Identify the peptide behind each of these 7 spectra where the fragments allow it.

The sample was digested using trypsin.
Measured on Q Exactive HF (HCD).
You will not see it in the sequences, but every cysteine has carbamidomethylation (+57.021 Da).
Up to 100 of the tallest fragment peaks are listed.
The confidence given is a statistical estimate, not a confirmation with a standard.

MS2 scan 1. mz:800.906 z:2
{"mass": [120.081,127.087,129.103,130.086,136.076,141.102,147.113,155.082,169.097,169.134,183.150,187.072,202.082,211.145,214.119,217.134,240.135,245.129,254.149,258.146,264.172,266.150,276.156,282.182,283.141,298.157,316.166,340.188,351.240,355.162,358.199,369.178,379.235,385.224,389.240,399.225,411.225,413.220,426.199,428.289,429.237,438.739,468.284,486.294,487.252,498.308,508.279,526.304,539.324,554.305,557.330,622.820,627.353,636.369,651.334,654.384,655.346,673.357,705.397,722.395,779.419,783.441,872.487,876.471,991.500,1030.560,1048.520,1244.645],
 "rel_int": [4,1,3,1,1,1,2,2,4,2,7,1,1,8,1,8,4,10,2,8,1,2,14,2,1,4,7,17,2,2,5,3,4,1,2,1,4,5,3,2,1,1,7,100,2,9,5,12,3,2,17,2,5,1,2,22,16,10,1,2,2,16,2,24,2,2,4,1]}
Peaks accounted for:
m/z 554.305: y_6
m/z 722.395: y_8
m/z 779.419: y_9
m/z 876.471: y_10
m/z 438.739: y_10^2
m/z 991.500: y_11
m/z 1048.520: y_12
m/z 1244.645: y_14
m/z 622.820: y_14^2
m/z 651.334: y_15^2
m/z 187.072: b_2
Peptide: GELGPVGN[+0.9840]PGPAGPAGPR - 90%
Molecular formula: C69H109N21O23; Cleavages seen: 9 of 17; Neutral mass: 1599.797 Da; Order not fixed by the main ion series: G1-E2, P5-V6, P11-A12, G13-R18

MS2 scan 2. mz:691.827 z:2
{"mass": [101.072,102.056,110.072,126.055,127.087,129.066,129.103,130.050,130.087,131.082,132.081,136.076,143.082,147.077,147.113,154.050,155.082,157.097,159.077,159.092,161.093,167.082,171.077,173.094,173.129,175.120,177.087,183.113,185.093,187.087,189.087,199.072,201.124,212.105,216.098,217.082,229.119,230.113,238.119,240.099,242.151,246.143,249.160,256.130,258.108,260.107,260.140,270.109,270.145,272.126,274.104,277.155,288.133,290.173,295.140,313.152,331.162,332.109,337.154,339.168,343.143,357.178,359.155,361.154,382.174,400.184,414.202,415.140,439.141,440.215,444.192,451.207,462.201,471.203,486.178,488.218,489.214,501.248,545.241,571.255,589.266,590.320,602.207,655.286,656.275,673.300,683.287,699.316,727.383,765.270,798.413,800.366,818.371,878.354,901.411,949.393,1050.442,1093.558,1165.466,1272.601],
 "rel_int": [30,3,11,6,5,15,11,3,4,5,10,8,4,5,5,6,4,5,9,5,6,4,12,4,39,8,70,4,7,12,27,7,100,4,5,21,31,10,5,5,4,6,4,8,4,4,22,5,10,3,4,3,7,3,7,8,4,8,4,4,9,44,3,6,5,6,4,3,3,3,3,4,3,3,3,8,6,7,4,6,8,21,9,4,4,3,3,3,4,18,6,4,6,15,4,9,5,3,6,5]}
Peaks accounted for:
m/z 177.087: y_2
m/z 290.173: y_3
m/z 229.119: b_2
m/z 357.178: b_3
m/z 488.218: b_4
m/z 589.266: b_5
m/z 818.371: b_7
m/z 159.077: y_2-H2O
m/z 339.168: b_3-H2O
m/z 571.255: b_5-H2O
m/z 699.316: b_6-H2O
m/z 800.366: b_7-H2O
m/z 901.411: b_8-H2O
m/z 201.124: a_2
m/z 313.152: internal TQT-H2O
m/z 331.162: internal TQT
m/z 343.143: internal QMT-H2O
m/z 361.154: internal QMT
m/z 462.201: internal MTQT
m/z 489.214: internal QMTQ
m/z 101.072: Q immonium
Peptide: DIQMTQTTSSLSA - 99%
Molecular formula: C55H95N15O24S; Cleavages seen: 7 of 12; Neutral mass: 1381.639 Da; Order not fixed by the main ion series: D1-I2, Q6-T7, T8-S10, S12-A13

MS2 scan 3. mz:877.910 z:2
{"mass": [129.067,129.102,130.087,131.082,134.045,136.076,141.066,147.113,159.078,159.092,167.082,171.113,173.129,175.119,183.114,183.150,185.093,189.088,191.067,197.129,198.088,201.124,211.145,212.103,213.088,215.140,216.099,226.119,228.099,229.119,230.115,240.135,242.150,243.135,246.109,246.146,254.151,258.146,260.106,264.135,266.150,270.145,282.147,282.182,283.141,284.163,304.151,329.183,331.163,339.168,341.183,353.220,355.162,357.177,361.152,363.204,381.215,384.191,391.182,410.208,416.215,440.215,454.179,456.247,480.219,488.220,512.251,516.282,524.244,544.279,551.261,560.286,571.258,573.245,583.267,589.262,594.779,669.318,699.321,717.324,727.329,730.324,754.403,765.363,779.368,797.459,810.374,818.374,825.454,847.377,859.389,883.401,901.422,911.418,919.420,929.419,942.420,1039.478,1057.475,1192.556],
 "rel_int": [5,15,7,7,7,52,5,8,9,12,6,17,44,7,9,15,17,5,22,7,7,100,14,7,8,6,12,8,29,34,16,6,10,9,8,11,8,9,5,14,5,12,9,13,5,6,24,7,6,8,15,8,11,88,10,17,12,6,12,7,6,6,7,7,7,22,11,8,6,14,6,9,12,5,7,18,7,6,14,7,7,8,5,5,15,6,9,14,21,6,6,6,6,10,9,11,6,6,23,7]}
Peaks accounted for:
m/z 134.045: y_1
m/z 191.067: y_2
m/z 304.151: y_3
m/z 391.182: y_4
m/z 229.119: b_2
m/z 357.177: b_3
m/z 488.220: b_4
m/z 589.262: b_5
m/z 717.324: b_6
m/z 818.374: b_7
m/z 919.420: b_8
m/z 339.168: b_3-H2O
m/z 571.258: b_5-H2O
m/z 699.321: b_6-H2O
m/z 201.124: a_2
m/z 329.183: a_3
m/z 228.099: internal SAS-H2O
m/z 240.135: internal SLG-H2O
m/z 246.109: internal SAS
m/z 258.146: internal SLG
m/z 331.163: internal TQT
m/z 361.152: internal QMT
Peptide: DIQMTQTTSSLSASLGD - 99%
Molecular formula: C70H119N19O31S; Cleavages seen: 11 of 16; Neutral mass: 1753.805 Da; Order not fixed by the main ion series: D1-I2, S9-A13

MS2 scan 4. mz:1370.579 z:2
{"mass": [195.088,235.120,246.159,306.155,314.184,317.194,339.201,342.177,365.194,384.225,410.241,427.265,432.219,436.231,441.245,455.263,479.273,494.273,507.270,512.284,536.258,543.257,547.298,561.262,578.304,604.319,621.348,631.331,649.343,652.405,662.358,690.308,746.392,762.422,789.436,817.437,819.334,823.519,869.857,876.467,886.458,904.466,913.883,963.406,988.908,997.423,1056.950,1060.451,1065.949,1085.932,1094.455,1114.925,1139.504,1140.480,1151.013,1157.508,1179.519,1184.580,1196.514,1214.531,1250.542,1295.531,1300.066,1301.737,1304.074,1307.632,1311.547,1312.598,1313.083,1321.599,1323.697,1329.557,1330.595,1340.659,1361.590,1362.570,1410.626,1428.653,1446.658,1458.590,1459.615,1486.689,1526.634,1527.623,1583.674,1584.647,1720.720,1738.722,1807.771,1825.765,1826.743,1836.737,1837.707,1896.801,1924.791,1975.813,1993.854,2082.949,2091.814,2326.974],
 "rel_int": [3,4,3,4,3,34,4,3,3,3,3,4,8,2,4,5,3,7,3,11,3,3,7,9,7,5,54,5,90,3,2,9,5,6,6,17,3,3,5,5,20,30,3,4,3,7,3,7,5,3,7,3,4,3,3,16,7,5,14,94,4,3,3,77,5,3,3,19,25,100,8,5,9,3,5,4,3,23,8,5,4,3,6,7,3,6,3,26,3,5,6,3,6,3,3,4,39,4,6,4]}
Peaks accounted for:
m/z 246.159: y_2
m/z 317.194: y_3
m/z 432.219: y_4
m/z 561.262: y_5
m/z 690.308: y_6
m/z 963.406: y_9
m/z 1060.451: y_10
m/z 1157.508: y_11
m/z 1214.531: y_12
m/z 1329.557: y_13
m/z 1458.590: y_14
m/z 2091.814: y_21
m/z 1114.925: y_22^2
m/z 342.177: b_5
m/z 455.263: b_6
m/z 512.284: b_7
m/z 649.343: b_8
m/z 746.392: b_9
m/z 817.437: b_10
m/z 904.466: b_11
m/z 1526.634: b_17
m/z 1583.674: b_18
m/z 543.257: y_5-H2O
m/z 1139.504: y_11-H2O
m/z 1140.480: y_11-NH3
m/z 1196.514: y_12-H2O
m/z 1311.547: y_13-H2O
m/z 1527.623: y_15-H3PO4
m/z 1584.647: y_16-H3PO4
m/z 1738.722: y_18-H3PO4
m/z 869.857: y_18-H3PO4^2
m/z 1825.765: y_19-H3PO4
m/z 1896.801: y_20-H3PO4
m/z 1993.854: y_21-H3PO4
m/z 997.423: y_21-H3PO4^2
m/z 1065.949: y_22-H3PO4^2
m/z 1094.455: y_23-H3PO4^2
m/z 1151.013: y_24-H3PO4^2
m/z 1179.519: y_25-H3PO4^2
m/z 1250.542: y_27-H3PO4^2
m/z 494.273: b_7-H2O
m/z 631.331: b_8-H2O
m/z 886.458: b_11-H2O
m/z 1184.580: b_15-H3PO4
m/z 1428.653: b_17-H3PO4
m/z 314.184: a_5
m/z 427.265: a_6
m/z 621.348: a_8
m/z 789.436: a_10
m/z 876.467: a_11
m/z 1321.599: prec-H3PO4^2
m/z 1361.590: prec-H2O^2
m/z 195.088: internal GH
m/z 235.120: internal HP
m/z 306.155: internal HPA
m/z 365.194: internal GLGH
Peptide: AAAAGLGHPASPGGS[+79.9663]EDGPPGSEEEDAAR - 99%
Molecular formula: C108H167N34O48P; Cleavages seen: 18 of 28; Taxon: Homo sapiens; Neutral mass: 2739.143 Da; Order not fixed by the main ion series: A1-G5, P12-S15, G21-E23, A28-R29

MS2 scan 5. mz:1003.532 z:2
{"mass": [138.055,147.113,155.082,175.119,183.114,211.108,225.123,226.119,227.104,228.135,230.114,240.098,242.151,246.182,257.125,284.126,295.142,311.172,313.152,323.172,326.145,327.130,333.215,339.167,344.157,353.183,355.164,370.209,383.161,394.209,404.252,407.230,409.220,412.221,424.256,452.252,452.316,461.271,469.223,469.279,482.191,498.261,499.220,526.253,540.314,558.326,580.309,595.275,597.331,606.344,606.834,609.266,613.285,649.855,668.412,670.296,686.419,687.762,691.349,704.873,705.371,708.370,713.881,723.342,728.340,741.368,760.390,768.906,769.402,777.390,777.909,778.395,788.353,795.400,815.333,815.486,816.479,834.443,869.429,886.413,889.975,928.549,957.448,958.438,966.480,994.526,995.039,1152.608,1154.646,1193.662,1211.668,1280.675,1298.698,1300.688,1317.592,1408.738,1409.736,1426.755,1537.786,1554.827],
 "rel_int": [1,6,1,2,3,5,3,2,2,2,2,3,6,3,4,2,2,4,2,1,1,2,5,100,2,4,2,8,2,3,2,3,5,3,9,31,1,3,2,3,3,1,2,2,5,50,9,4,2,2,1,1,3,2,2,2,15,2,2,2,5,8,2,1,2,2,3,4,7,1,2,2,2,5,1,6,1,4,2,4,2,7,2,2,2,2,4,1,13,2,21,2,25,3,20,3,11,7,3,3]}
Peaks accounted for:
m/z 147.113: y_1
m/z 246.182: y_2
m/z 333.215: y_3
m/z 404.252: y_4
m/z 461.271: y_5
m/z 558.326: y_6
m/z 686.419: y_7
m/z 928.549: y_9
m/z 1154.646: y_11
m/z 1211.668: y_12
m/z 606.344: y_12^2
m/z 1298.698: y_13
m/z 649.855: y_13^2
m/z 1426.755: y_14
m/z 713.881: y_14^2
m/z 1554.827: y_15
m/z 777.909: y_15^2
m/z 211.108: b_2
m/z 339.167: b_3
m/z 452.252: b_4
m/z 580.309: b_5
m/z 708.370: b_6
m/z 795.400: b_7
m/z 540.314: y_6-H2O
m/z 668.412: y_7-H2O
m/z 1193.662: y_12-H2O
m/z 597.331: y_12-H2O^2
m/z 1280.675: y_13-H2O
m/z 1408.738: y_14-H2O
m/z 1409.736: y_14-NH3
m/z 704.873: y_14-H2O^2
m/z 705.371: y_14-NH3^2
m/z 1537.786: y_15-NH3
m/z 768.906: y_15-H2O^2
m/z 769.402: y_15-NH3^2
m/z 889.975: y_17-NH3^2
m/z 691.349: b_6-NH3
m/z 777.390: b_7-H2O
m/z 183.114: a_2
m/z 311.172: a_3
m/z 424.256: a_4
m/z 994.526: prec-H2O^2
m/z 155.082: internal GP
m/z 226.119: internal PGA
m/z 227.104: internal PE
m/z 228.135: internal VQ
m/z 242.151: internal QL
m/z 257.125: internal QQ
m/z 284.126: internal GPE
m/z 313.152: internal PGAS
m/z 326.145: internal QQS-H2O
m/z 344.157: internal QQS
m/z 370.209: internal QLQ
m/z 412.221: internal EKPG
m/z 469.279: internal VQLQ
Peptide: [-18.0106]-EVQLQQSGPELEKPGASVK - 75%
Neutral mass: 2005.049 Da

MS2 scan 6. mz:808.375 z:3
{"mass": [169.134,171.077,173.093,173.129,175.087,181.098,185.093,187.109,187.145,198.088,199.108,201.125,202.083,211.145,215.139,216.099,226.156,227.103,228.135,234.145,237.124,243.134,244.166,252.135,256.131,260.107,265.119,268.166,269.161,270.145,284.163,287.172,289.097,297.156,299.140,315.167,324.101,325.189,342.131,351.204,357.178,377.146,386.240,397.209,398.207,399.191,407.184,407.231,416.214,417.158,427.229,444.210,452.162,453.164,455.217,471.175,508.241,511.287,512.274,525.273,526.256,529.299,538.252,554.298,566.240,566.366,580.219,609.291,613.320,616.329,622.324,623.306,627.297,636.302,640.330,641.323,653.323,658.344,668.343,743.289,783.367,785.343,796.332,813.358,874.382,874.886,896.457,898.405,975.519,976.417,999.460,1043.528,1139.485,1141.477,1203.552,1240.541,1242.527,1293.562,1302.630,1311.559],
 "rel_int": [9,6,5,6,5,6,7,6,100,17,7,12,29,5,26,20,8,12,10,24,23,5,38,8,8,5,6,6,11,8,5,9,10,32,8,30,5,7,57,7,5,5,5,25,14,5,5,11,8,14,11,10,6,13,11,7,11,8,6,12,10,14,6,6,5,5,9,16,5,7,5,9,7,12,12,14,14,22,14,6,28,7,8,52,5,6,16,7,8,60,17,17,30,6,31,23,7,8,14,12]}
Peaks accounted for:
m/z 234.145: y_2
m/z 397.209: y_3
m/z 199.108: y_3^2
m/z 525.273: y_4
m/z 653.323: y_5
m/z 813.358: y_6
m/z 407.184: y_6^2
m/z 976.417: y_7
m/z 1139.485: y_8
m/z 1240.541: y_9
m/z 1311.559: y_10
m/z 215.139: b_2
m/z 416.214: b_4
m/z 529.299: b_5
m/z 658.344: b_6
m/z 999.460: b_9
m/z 508.241: y_4-NH3
m/z 636.302: y_5-NH3
m/z 796.332: y_6-NH3
m/z 1293.562: y_10-H2O
m/z 874.382: y_14-H2O^2
m/z 874.886: y_14-NH3^2
m/z 284.163: b_3-H2O
m/z 398.207: b_4-H2O
m/z 399.191: b_4-NH3
m/z 511.287: b_5-H2O
m/z 512.274: b_5-NH3
m/z 640.330: b_6-H2O
m/z 641.323: b_6-NH3
m/z 187.145: a_2
m/z 173.093: internal AT
m/z 173.129: internal IS-CO
m/z 201.125: internal IS
m/z 202.083: internal SN
m/z 227.103: internal EP
m/z 228.135: internal NL
m/z 237.124: internal TY-CO
m/z 243.134: internal LE
m/z 265.119: internal TY
m/z 289.097: internal CQ
m/z 297.156: internal ISN-H2O
m/z 315.167: internal ISN
m/z 324.101: internal YC
m/z 342.131: internal PED
m/z 357.178: internal NLE
m/z 417.158: internal CQQ
m/z 444.210: internal SNLE
m/z 452.162: internal YCQ
m/z 455.217: internal PEDI
m/z 471.175: internal EPED
m/z 526.256: internal PEDIA
m/z 580.219: internal YCQQ
m/z 627.297: internal PEDIAT
Peptide: TISNLEPEDIATYYCQQYSK - 99%
Molecular formula: C106H159N25O38S; Cleavages seen: 14 of 19; Neutral mass: 2422.103 Da; Order not fixed by the main ion series: T1-I2, S3-N4, P7-D9, S19-K20

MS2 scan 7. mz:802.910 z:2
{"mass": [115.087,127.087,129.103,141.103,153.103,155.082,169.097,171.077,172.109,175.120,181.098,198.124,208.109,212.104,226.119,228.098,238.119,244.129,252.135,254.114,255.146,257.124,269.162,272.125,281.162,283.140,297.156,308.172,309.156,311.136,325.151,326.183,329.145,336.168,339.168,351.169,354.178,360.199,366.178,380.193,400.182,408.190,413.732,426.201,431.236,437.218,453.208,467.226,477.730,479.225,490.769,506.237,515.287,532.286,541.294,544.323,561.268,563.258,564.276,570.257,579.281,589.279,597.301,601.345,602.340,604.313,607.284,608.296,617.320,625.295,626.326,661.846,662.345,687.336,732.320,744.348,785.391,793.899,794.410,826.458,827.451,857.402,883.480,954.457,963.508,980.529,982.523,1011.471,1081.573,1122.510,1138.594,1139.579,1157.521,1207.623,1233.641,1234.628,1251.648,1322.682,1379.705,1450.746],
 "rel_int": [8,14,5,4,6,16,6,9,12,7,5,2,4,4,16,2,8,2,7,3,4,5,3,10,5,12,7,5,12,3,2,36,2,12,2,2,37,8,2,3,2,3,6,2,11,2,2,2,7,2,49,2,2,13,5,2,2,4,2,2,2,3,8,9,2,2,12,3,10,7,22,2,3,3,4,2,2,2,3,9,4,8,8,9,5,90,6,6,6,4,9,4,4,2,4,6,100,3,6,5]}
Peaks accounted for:
m/z 175.120: y_1
m/z 360.199: y_3
m/z 431.236: y_4
m/z 544.323: y_5
m/z 601.345: y_6
m/z 826.458: y_8
m/z 883.480: y_9
m/z 980.529: y_10
m/z 490.769: y_10^2
m/z 1081.573: y_11
m/z 541.294: y_11^2
m/z 1138.594: y_12
m/z 1322.682: y_14
m/z 661.846: y_14^2
m/z 1379.705: y_15
m/z 1450.746: y_16
m/z 155.082: b_2
m/z 226.119: b_3
m/z 283.140: b_4
m/z 467.226: b_6
m/z 625.295: b_8
m/z 963.508: y_10-NH3
m/z 532.286: y_11-H2O^2
m/z 208.109: b_3-H2O
m/z 506.237: b_7-H2O
m/z 607.284: b_8-H2O
m/z 127.087: a_2
m/z 198.124: a_3
m/z 255.146: a_4
m/z 597.301: a_8
m/z 793.899: prec-H2O^2
m/z 141.103: internal PA-CO
m/z 169.097: internal PA
m/z 252.135: internal PGP
m/z 257.124: internal AGQ
m/z 380.193: internal PGPQ
m/z 437.218: internal PGPQG
m/z 662.345: y_14^2 13C
Peptide: GPAGSPGTPGPQGIAGQR - 85%; GPAGPSGTPGPQGIAGQR - 15%
These differ by one swap of neighbours.
Molecular formula: C67H109N23O23; Cleavages seen: 13 of 17; Neutral mass: 1603.805 Da; Order not fixed by the main ion series: G1-P2, S5-P6, P11-Q12, G16-Q17